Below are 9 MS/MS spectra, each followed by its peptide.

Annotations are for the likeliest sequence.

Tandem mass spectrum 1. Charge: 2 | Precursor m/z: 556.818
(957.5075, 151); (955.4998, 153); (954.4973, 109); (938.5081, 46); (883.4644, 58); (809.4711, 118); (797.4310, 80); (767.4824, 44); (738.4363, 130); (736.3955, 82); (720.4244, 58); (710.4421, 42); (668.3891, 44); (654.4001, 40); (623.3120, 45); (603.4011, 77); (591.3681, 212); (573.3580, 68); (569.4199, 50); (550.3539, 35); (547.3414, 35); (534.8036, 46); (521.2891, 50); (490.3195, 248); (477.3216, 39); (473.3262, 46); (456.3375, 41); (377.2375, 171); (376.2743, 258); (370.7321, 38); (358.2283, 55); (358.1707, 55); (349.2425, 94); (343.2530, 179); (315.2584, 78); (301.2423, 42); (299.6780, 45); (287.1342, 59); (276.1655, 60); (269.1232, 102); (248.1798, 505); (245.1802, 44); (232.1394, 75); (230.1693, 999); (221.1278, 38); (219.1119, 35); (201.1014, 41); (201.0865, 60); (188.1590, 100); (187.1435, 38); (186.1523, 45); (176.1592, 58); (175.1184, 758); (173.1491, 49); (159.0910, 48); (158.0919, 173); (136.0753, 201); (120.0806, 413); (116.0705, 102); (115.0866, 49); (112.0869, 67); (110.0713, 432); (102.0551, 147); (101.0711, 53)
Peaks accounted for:
- y1, 175.1184
- y5, 623.3120
- y6, 736.3955
- b1, 377.2375
- b2, 490.3195
- b3, 591.3681
- b4, 738.4363
- b5, 809.4711
- b6, 938.5081
- y1-NH3, 158.0919
- y2-NH3, 287.1342
- y3-NH3, 358.1707
- b3-H2O, 573.3580
- b4-H2O, 720.4244
- a1, 349.2425
- a4, 710.4421
- Imm-E, 102.0551
- Imm-R-NH3, 112.0869
- Imm-F, 120.0806
- tag ion, 230.1693
Peptide candidates:
1. [TMT6plex]-FLTFAER (very strong)
Neutral mass: 1111.621 Da

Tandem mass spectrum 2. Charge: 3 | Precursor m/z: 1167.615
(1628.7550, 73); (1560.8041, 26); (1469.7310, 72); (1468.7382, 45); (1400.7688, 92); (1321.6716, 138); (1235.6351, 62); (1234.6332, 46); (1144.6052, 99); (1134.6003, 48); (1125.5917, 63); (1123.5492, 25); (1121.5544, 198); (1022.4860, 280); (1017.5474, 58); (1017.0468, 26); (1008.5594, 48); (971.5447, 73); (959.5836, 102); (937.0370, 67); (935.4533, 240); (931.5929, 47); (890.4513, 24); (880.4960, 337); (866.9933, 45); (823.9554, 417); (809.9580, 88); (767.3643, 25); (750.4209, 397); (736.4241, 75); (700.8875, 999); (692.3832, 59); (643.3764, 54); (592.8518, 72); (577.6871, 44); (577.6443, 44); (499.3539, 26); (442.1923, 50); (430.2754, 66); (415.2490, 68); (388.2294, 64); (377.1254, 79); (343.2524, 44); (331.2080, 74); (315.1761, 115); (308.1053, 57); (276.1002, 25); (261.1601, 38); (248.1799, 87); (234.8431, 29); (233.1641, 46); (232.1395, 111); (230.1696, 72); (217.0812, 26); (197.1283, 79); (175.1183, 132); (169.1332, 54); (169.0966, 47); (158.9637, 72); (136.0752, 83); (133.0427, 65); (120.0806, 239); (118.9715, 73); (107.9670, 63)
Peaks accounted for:
- y1, 175.1183
- y3, 388.2294
- y6, 767.3643
- y8, 935.4533
- y9, 1022.4860
- y10, 1121.5544
- y11, 1234.6332
- y12, 1321.6716
- y13, 1468.7382
- y14, 1628.7550
- b1, 343.2524
- b2, 499.3539
- b6, 959.5836
- b8²⁺, 592.8518
- b9²⁺, 643.3764
- b10, 1400.7688
- b10²⁺, 700.8875
- b11²⁺, 750.4209
- b12²⁺, 823.9554
- b13²⁺, 880.4960
- b14²⁺, 937.0370
- b15²⁺, 1017.0468
- b17-NH3²⁺, 1125.5917
- a6, 931.5929
- internal-PA, 169.0966
- internal-TD, 217.0812
- internal-FL-CO, 233.1641
- internal-FL, 261.1601
- internal-C[Carbamidomethyl]F, 308.1053
- internal-PQTD, 442.1923
- Imm-F, 120.0806
- Imm-C(cam), 133.0427
- Imm-Y, 136.0752
- tag ion, 230.1696
- b15²⁺ iso1, 1017.5474
- y11 iso1, 1235.6351
- y13 iso1, 1469.7310
Peptide candidates:
1. [TMT6plex]-LRPLSYPQTDVFLIC[Carbamidomethyl]FSLVSPASYENVR (very strong)
Neutral mass: 3499.823 Da

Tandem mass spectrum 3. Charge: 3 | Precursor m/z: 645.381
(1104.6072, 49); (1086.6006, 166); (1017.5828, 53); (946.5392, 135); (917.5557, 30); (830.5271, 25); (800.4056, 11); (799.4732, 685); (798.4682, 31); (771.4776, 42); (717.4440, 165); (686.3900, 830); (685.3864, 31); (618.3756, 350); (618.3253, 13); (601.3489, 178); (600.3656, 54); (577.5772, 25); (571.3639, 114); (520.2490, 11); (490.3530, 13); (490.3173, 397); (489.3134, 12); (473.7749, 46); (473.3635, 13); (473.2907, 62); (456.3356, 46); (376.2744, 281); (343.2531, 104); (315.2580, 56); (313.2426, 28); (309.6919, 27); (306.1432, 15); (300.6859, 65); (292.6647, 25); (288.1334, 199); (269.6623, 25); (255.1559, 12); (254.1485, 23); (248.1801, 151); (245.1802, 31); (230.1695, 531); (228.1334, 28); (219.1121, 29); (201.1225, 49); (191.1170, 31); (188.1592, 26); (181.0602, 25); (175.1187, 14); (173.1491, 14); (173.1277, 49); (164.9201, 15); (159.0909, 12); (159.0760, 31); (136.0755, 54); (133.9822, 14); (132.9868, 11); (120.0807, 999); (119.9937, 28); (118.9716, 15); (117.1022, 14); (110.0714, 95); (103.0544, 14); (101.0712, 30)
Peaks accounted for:
- y1, 376.2744
- y2, 490.3173
- y3, 618.3756
- y3²⁺, 309.6919
- y4, 717.4440
- y5, 830.5271
- y6, 917.5557
- b1, 343.2531
- b2, 456.3356
- b3, 571.3639
- b4, 686.3900
- b5, 799.4732
- b6, 946.5392
- b7, 1017.5828
- b8, 1104.6072
- y2-NH3, 473.2907
- y3-H2O, 600.3656
- y3-NH3, 601.3489
- b8-H2O, 1086.6006
- a1, 315.2580
- a5, 771.4776
- internal-AS, 159.0760
- internal-SL-CO, 173.1277
- internal-FA-CO, 191.1170
- internal-SL, 201.1225
- internal-FA, 219.1121
- internal-VQ, 228.1334
- internal-FAS-H2O, 288.1334
- internal-FAS, 306.1432
- Imm-Q, 101.0712
- Imm-F, 120.0807
- tag ion, 230.1695
Peptide candidates:
1. [TMT6plex]-ILDDIFASLVQNK[TMT6plex] (very strong)
Neutral mass: 1933.121 Da

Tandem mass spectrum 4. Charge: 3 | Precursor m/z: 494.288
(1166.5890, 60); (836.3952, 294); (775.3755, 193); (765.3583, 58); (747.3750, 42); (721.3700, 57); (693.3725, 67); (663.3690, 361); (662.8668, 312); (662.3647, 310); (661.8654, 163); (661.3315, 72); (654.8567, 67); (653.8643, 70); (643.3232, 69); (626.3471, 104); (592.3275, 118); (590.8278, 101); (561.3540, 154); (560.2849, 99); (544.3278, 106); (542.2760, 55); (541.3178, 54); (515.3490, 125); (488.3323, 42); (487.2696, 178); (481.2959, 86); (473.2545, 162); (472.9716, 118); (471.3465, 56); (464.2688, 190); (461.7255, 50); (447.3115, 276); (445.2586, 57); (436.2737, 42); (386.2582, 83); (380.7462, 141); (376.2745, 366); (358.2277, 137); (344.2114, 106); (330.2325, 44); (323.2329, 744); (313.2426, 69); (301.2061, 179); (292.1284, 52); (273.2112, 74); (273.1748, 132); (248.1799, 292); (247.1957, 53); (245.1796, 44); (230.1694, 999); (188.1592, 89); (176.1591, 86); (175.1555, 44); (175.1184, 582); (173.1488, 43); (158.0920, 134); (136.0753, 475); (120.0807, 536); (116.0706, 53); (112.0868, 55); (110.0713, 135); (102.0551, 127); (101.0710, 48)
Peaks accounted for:
- y1, 175.1184
- y3²⁺, 323.2329
- y4²⁺, 380.7462
- y7²⁺, 590.8278
- b1, 301.2061
- b2, 464.2688
- b3, 592.3275
- b4, 721.3700
- b5, 836.3952
- y1-NH3, 158.0920
- y2-NH3, 515.3490
- a1, 273.2112
- a2, 436.2737
- a4, 693.3725
- Imm-Q, 101.0710
- Imm-E, 102.0551
- Imm-R-NH3, 112.0868
- Imm-Y, 136.0753
- tag ion, 230.1694
Peptide candidates:
1. [TMT6plex]-AYQEDLK[TMT6plex]R (strong)
2. [TMT6plex]-QAYEDLRK[TMT6plex] (very weak)
Neutral mass: 1479.842 Da

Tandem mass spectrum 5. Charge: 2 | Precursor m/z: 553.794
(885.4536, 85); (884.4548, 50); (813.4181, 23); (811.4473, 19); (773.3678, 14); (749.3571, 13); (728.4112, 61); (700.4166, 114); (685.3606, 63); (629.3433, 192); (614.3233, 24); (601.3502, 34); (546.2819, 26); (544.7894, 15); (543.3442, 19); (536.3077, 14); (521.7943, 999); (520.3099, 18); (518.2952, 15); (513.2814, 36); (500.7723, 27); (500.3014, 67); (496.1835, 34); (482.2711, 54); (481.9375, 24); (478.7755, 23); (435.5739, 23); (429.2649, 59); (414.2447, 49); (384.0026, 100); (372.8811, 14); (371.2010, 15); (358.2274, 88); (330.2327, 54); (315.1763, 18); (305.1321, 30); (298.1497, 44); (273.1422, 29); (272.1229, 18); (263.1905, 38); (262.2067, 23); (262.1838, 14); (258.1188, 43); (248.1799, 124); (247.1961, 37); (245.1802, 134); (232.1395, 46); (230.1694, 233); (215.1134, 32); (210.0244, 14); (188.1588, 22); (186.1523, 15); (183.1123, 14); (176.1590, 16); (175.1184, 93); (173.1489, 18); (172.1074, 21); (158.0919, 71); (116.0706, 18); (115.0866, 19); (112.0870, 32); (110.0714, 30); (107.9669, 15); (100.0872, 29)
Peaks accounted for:
- y1, 175.1184
- y2, 232.1395
- y7, 749.3571
- b1, 358.2274
- b2, 429.2649
- b3, 500.3014
- b4, 629.3433
- b5, 728.4112
- y1-NH3, 158.0919
- y2-NH3, 215.1134
- y3-CH4SO, 315.1763
- y4-CH4SO, 414.2447
- y6-CH4SO, 614.3233
- y7-CH4SO, 685.3606
- b6-CH4SO, 811.4473
- a1, 330.2327
- a4, 601.3502
- a5, 700.4166
- prec-CH4SO²⁺, 521.7943
- prec-H2O²⁺, 544.7894
- internal-AAE, 272.1229
- Imm-R-NH3, 112.0870
- tag ion, 230.1694
Peptide candidates:
1. [TMT6plex]-QAAEVM[Oxidation]GR (very strong)
Neutral mass: 1105.573 Da

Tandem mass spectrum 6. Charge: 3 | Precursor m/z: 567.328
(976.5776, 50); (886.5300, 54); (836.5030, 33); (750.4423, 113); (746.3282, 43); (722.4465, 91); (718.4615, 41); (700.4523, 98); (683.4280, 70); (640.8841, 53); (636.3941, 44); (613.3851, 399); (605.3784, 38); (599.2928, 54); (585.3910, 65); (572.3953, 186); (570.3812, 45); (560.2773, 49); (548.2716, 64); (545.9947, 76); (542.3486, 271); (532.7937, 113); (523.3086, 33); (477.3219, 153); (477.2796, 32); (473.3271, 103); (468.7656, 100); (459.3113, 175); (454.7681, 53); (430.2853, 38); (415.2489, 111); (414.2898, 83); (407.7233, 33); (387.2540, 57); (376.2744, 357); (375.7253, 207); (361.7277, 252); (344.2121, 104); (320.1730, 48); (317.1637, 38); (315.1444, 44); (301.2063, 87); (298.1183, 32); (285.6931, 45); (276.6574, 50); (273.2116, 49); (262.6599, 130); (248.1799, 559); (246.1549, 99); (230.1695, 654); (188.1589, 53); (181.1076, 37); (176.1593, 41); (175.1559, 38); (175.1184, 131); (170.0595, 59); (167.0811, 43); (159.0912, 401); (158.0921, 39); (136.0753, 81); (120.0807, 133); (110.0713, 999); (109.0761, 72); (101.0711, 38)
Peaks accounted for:
- y1, 376.2744
- y2, 523.3086
- y3, 636.3941
- b1, 301.2063
- b2, 414.2898
- b3, 542.3486
- b4, 613.3851
- b5, 750.4423
- b5²⁺, 375.7253
- b6²⁺, 468.7656
- b7²⁺, 532.7937
- y2-CH4SO, 459.3113
- y3-CH4SO, 572.3953
- y4-CH4SO, 700.4523
- y5-CH4SO, 886.5300
- a1, 273.2116
- a4, 585.3910
- a5, 722.4465
- prec-CH4SO³⁺, 545.9947
- internal-WQ, 315.1444
- Imm-Q, 101.0711
- Imm-H, 110.0713
- Imm-W, 159.0912
- tag ion, 230.1695
Peptide candidates:
1. [TMT6plex]-ALQAHWQLM[Oxidation]K[TMT6plex] (very strong)
Neutral mass: 1698.962 Da

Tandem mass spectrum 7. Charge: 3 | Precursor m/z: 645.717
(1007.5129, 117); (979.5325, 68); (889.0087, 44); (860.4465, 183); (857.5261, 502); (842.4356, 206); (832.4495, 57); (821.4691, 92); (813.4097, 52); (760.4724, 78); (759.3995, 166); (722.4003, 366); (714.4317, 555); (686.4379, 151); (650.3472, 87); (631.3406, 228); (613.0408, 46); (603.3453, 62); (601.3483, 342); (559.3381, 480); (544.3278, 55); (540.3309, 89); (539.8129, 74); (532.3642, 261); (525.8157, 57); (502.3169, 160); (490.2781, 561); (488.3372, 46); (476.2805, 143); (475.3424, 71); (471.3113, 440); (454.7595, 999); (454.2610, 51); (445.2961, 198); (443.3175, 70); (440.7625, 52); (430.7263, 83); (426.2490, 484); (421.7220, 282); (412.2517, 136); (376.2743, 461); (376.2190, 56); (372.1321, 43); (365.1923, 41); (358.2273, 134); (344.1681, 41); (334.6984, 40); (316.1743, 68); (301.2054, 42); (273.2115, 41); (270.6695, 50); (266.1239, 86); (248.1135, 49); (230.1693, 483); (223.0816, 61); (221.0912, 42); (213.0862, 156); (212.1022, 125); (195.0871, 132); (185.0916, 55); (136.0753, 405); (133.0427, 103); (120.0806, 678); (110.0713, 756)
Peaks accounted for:
- y1, 376.2743
- y2, 475.3424
- y3, 532.3642
- y5, 760.4724
- y6, 857.5261
- b4, 544.3278
- b5, 601.3483
- b6, 714.4317
- b7²⁺, 426.2490
- b8²⁺, 454.7595
- b9²⁺, 490.2781
- b10²⁺, 539.8129
- a6, 686.4379
- internal-PD-CO, 185.0916
- internal-HG, 195.0871
- internal-PD, 213.0862
- internal-HGA, 266.1239
- internal-GLHG, 365.1923
- Imm-H, 110.0713
- tag ion, 230.1693
Peptide candidates:
1. [TMT6plex]-GSGLGLHGAVPDIGVK[TMT6plex] (very strong)
Neutral mass: 1934.129 Da

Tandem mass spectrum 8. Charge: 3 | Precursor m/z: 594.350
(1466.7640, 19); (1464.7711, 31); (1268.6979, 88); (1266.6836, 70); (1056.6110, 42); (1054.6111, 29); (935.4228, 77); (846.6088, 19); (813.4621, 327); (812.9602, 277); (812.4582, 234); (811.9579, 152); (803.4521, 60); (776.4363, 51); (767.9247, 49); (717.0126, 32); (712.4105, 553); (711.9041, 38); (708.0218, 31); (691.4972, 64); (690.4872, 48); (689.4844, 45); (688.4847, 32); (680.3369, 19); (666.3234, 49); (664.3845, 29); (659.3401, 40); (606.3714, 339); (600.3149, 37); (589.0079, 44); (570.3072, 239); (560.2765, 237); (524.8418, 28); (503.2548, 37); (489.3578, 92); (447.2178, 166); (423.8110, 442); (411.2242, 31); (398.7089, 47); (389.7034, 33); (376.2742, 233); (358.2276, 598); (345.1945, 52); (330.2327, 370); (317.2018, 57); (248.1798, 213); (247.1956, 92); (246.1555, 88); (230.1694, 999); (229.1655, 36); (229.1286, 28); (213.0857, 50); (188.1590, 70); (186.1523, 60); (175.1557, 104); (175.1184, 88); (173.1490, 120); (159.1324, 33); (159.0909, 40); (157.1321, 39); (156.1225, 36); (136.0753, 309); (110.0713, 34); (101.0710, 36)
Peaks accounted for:
- y1, 376.2742
- y2, 489.3578
- y3, 846.6088
- y3²⁺, 423.8110
- y5²⁺, 524.8418
- y6²⁺, 606.3714
- y8²⁺, 712.4105
- b1, 358.2276
- b3, 570.3072
- b6, 935.4228
- a1, 330.2327
- internal-PD, 213.0857
- Imm-Q, 101.0710
- Imm-Y, 136.0753
- tag ion, 230.1694
Peptide candidates:
1. [TMT6plex]-QPDYSDK[TMT6plex]LK[TMT6plex] (very strong)
Neutral mass: 1780.028 Da

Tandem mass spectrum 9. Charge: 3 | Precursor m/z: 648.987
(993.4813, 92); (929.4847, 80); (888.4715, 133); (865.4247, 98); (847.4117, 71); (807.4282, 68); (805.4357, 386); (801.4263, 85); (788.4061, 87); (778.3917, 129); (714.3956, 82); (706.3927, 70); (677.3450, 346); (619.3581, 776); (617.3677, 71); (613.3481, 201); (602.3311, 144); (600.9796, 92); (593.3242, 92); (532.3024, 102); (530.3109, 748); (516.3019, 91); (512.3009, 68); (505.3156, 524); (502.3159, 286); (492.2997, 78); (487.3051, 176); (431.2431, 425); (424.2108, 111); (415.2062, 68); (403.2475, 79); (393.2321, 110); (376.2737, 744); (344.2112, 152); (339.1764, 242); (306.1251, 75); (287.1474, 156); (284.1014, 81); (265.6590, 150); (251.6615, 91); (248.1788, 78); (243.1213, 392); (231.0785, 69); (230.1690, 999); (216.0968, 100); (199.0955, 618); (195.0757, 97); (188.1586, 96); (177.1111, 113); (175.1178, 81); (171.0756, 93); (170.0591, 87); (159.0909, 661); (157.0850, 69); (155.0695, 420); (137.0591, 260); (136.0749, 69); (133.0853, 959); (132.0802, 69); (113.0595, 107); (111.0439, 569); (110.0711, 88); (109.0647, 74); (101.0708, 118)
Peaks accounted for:
- y1, 376.2737
- y2, 505.3156
- y3, 619.3581
- y4, 805.4357
- b1, 344.2112
- b2, 431.2431
- b3, 530.3109
- b4, 677.3450
- b5, 778.3917
- b6, 865.4247
- b7, 993.4813
- y2-H2O, 487.3051
- y3-NH3, 602.3311
- y4-NH3, 788.4061
- y5-CH4SO, 888.4715
- b3-H2O, 512.3009
- b4-CH4SO, 613.3481
- b5-CH4SO, 714.3956
- b6-CH4SO, 801.4263
- b6-H2O, 847.4117
- b7-CH4SO, 929.4847
- a2, 403.2475
- a3, 502.3159
- internal-SQ, 216.0968
- Imm-Q, 101.0708
- Imm-W, 159.0909
- tag ion, 230.1690
Peptide candidates:
1. [TMT6plex]-NSVM[Oxidation]TSQM[Oxidation]WNEK[TMT6plex] (very strong)
Neutral mass: 1943.939 Da

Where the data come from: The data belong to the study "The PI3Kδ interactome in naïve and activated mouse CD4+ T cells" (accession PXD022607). Sample organism: Mus musculus. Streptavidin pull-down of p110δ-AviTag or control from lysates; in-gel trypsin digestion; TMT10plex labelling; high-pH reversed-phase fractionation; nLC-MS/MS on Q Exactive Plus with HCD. Conditions of this sample: material: CD4+ T cell blasts; extract: streptavidin affinity purification; mixed: p110δ-AviTag vs control pull-down, unstimulated vs TCR-stimulated. Digestion: trypsin. The instrument in this experiment was Q Exactive Plus; ions were fragmented by HCD.